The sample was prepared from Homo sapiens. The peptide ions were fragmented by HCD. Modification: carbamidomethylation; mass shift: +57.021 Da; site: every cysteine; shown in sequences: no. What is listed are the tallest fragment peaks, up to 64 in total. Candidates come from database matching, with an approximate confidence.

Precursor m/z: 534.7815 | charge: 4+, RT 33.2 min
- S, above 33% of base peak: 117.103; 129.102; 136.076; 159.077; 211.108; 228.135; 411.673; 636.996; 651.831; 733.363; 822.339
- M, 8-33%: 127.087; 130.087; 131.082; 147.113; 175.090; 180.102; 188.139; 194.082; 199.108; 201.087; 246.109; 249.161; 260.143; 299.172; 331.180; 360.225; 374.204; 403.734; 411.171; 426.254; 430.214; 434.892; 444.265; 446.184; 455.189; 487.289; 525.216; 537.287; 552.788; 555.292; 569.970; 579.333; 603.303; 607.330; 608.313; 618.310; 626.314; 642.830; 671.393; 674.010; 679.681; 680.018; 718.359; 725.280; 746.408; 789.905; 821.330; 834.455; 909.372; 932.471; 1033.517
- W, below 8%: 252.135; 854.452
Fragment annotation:
129.102: y1-H2O
130.087: y1-NH3
136.076: immonium Y
147.113: y1
360.225: y3
434.892: y12^3
552.788: y10^2
603.303: y11^2
618.310: y5
642.830: y12-H2O^2
651.831: y12^2
671.393: b5
733.363: y13^2
746.408: y6
789.905: y14^2
834.455: b6
932.471: y8
1033.517: y9
Ranked matches:
1. [+43.0058]-RTEKIYPTATGEKEENVK - very strong, 99%
Calculated monoisotopic mass: 2135.0859 Da; Precursor mass error: +5.2 ppm; Explained intensity: 34%; Backbone bonds with an ion: 11 of 17; Taxon: Homo sapiens; Measured neutral mass: 2135.097 Da; Order taken from the database: R1-K4, G11-E12, N16-V17